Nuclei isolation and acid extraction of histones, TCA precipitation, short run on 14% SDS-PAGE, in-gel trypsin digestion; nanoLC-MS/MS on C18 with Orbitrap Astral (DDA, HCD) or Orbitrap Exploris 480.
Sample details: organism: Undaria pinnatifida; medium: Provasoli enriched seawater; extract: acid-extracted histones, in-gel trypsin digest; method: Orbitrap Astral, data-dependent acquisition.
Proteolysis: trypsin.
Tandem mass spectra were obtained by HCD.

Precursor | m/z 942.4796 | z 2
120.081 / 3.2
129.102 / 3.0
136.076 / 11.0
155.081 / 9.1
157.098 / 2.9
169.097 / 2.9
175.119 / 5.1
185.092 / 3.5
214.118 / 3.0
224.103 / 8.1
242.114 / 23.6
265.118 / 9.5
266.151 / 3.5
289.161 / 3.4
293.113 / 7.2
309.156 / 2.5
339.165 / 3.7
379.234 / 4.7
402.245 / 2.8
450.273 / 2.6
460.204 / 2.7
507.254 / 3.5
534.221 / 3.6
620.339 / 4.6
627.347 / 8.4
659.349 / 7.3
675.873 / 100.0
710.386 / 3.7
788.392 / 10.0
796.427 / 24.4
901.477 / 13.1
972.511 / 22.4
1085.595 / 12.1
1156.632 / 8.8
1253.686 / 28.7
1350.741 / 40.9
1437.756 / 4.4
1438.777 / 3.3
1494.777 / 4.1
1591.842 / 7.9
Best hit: YEPGSPPALALEQQ[+0.9840]INR (50%); alternatively YEPGSPPALALEQ[+0.9840]QINR (50%)
Too few site-determining ions to place the modification firmly.
Measured neutral mass: 1882.945 Da
Matched peaks (top candidate):
675.873 y12²⁺
1350.741 y12
1253.686 y11
796.427 y15²⁺
242.114 int. PGS
972.511 y8
901.477 y7
1085.595 y9
136.076 immonium Y
788.392 y6
265.118 a2
155.081 int. PG
1156.632 y10
627.347 y11²⁺
224.103 int. PGS-H2O
1591.842 y15
659.349 y5
293.113 b2
175.119 y1
379.234 int. PPAL
1437.756 y13
1494.777 y14
339.165 int. PGSP
710.386 y13-H2O²⁺
534.221 b5
266.151 int. PPA
185.092 int. SP
507.254 int. PGSPPA
289.161 y2
157.098 int. SP-CO
169.097 int. PA
402.245 y3
450.273 int. PPALA